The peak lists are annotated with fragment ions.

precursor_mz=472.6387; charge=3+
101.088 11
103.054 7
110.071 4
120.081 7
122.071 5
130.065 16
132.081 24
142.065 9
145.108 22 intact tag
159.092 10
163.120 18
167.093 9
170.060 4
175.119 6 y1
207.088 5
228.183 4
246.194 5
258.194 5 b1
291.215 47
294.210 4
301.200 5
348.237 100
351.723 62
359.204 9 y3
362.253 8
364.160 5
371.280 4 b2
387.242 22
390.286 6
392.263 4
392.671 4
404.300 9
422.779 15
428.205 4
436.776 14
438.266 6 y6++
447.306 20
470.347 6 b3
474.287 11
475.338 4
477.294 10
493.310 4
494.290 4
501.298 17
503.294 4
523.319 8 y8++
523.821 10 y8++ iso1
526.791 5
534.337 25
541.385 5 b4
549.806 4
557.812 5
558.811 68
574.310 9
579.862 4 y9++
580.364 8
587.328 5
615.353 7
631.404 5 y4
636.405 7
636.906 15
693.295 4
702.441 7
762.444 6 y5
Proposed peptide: [iTRAQ4plex]-LIVALMK[iTRAQ4plex]PSR 0.90
Modified residues: an iTRAQ 4-plex tag on the N-terminus and an iTRAQ 4-plex tag on K7
Chemical formula: C59[13C]6H118N16[15N]2O14S
Calculated mass: 1414.8938 Da
Mass error: +0.4 ppm
Backbone bonds with an ion: 8 of 9
Order taken from the database: P8-S9

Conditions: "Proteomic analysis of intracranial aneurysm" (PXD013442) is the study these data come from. This sample is of Homo sapiens origin. The sample: material: brain vessel tissue; groups in itraq mix: control and three intracranial aneurysm subgroups (pooled). Digestion was done with trypsin. The instrument in this experiment was LTQ Orbitrap; ions were fragmented by HCD.